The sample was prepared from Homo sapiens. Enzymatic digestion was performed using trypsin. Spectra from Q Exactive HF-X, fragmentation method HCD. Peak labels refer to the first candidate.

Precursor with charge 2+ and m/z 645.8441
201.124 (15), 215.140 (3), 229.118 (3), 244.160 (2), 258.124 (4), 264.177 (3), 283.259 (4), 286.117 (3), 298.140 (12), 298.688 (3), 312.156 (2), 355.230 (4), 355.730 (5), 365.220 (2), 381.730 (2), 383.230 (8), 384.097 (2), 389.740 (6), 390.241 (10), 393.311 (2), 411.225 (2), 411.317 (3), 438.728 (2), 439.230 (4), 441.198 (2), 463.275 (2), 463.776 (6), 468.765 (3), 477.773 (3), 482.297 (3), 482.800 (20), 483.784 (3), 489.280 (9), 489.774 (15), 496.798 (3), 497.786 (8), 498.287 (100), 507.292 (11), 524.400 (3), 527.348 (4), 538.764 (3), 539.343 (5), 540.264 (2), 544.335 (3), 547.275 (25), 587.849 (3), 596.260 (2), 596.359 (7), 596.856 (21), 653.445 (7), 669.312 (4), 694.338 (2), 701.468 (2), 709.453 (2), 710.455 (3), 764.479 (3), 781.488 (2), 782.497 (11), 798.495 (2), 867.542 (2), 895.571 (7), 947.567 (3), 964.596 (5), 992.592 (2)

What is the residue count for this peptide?
The peptide has 10 residues.

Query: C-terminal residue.
K, that is, lysine.

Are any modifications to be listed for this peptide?
Yes, list phosphorylation on S3, a SILAC label on K9 and a SILAC label on K10.

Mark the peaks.
283.259  y2
411.317  y3
524.400  y4
653.445  y5
895.571  y7
229.118  b2
764.479  y6-H2O
383.230  y6-NH3(2+)
964.596  y8-H3PO4
482.800  y8-H3PO4(2+)
539.343  y9-H3PO4(2+)
298.140  b3-H3PO4
411.225  b4-H3PO4
540.264  b5-H3PO4
669.312  b6-H3PO4
201.124  a2
596.856  prec-H3PO4(2+)

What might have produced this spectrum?
DLS(+79.97)LEEIQK(+4.03)K(+4.03)
Probability: 99%

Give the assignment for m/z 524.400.
The peak at m/z 524.400 is y4: the last 4 residues (IQKK), charge 1+.

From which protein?
Stathmin (STMN1, P16949), residues 44 to 53 (shared; other genes: 1).

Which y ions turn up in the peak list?
y2, y3, y4, y5 and y7.